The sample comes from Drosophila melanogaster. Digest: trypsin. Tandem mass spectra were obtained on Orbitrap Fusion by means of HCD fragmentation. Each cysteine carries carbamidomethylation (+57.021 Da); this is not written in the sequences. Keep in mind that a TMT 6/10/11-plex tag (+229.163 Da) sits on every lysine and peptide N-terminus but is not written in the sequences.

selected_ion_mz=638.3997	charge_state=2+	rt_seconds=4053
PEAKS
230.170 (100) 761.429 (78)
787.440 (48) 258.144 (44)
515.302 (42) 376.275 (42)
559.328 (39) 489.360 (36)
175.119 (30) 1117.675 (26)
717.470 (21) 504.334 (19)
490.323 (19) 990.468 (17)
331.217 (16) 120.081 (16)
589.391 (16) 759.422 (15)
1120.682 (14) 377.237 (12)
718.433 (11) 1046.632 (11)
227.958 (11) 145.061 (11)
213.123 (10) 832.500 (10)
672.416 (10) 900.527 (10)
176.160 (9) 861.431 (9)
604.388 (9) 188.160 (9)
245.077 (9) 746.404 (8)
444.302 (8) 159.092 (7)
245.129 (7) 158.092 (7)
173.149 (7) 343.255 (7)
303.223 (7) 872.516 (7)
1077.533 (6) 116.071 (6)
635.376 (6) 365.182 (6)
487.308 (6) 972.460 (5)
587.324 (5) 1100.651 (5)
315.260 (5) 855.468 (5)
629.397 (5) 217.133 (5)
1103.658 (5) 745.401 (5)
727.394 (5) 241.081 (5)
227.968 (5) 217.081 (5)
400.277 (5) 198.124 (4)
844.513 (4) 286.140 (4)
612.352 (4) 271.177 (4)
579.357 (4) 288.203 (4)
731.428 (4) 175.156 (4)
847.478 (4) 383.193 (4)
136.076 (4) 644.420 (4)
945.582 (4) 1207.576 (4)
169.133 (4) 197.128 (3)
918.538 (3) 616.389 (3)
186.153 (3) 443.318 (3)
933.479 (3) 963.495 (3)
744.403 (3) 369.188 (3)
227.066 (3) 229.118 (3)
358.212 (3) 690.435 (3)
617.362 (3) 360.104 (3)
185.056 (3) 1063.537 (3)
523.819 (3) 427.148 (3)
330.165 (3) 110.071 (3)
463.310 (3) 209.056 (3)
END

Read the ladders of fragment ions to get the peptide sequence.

A neutral mass of 1274.785 Da follows from the precursor at m/z 638.3997 with charge 2+.

Start at 19.018 (water plus a proton) and follow the y series from the C-terminus:
y1 376.275: +357.257 = K(+229.16)
y2 489.360: +113.085 = L/I
y3 604.388: +115.028 = D
y4 717.470: +113.082 = L/I
y5 832.500: +115.030 = D
y6 945.582: +113.082 = L/I
MH+ exceeds the last y ion by 330.21, corresponding to T with the terminal +229.16

We read the b series from the N-terminus, starting from a proton (1.007):
b1 331.217: +330.210 = T with the terminal +229.16
b2 444.302: +113.085 = L/I
b3 559.328: +115.026 = D
b4 672.416: +113.088 = L/I
b5 787.440: +115.024 = D
b6 900.527: +113.087 = L/I
Delta mass, final b ion to full peptide (MH+ minus water): 357.25 = K(+229.16)

matched_peptide = TLDLDLK; calculated_mass = 1274.785 Da. These steps cannot tell L from I.

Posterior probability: 99%
Ions assigned:
m/z 230.170: intact tag
m/z 303.223: a1
m/z 331.217: b1
m/z 376.275: y1
m/z 444.302: b2
m/z 489.360: y2
m/z 559.328: b3
m/z 604.388: y3
m/z 629.397: prec-18^2+
m/z 644.420: a4
m/z 672.416: b4
m/z 717.470: y4
m/z 787.440: b5
m/z 832.500: y5
m/z 900.527: b6
m/z 945.582: y6